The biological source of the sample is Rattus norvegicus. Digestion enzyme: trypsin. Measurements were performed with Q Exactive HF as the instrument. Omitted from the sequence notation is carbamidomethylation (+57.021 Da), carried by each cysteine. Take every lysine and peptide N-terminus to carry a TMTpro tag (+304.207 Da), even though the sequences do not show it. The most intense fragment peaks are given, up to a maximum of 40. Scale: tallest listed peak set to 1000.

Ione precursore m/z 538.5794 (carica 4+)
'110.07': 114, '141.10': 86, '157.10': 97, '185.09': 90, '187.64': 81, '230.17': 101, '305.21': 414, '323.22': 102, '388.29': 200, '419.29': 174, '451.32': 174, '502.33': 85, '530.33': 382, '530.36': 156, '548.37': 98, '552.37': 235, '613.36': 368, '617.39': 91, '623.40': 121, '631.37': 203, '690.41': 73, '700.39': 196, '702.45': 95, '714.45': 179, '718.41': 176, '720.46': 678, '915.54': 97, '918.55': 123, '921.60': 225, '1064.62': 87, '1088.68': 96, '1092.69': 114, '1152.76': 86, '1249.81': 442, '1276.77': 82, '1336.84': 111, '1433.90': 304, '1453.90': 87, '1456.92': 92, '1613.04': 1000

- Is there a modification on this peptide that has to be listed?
  Modifications to report: none.

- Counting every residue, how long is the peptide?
  It has 12 residues.

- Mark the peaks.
  y1+ = 451.32 | y2+ = 552.37 | y3+ = 623.40 | y4+ = 720.46 | y5+ = 1152.76 | y6+ = 1249.81 | y7+ = 1336.84 | y8+ = 1433.90 | b2+ = 530.33 | b3+ = 631.37 | b4+ = 718.41 | y4-H2O+ = 702.45 | b3-H2O+ = 613.36 | b4-H2O+ = 700.39 | a2+ = 502.33 | a4+ = 690.41 | internal-SP-CO = 157.10 | internal-SP = 185.09 | internal-PK = 530.36 | internal-SPK = 617.39 | internal-PSPK = 714.45 | intact tag = 305.21

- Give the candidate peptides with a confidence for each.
  PQTSPSPKPATK [almost certain, 99%]

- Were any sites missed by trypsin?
  No.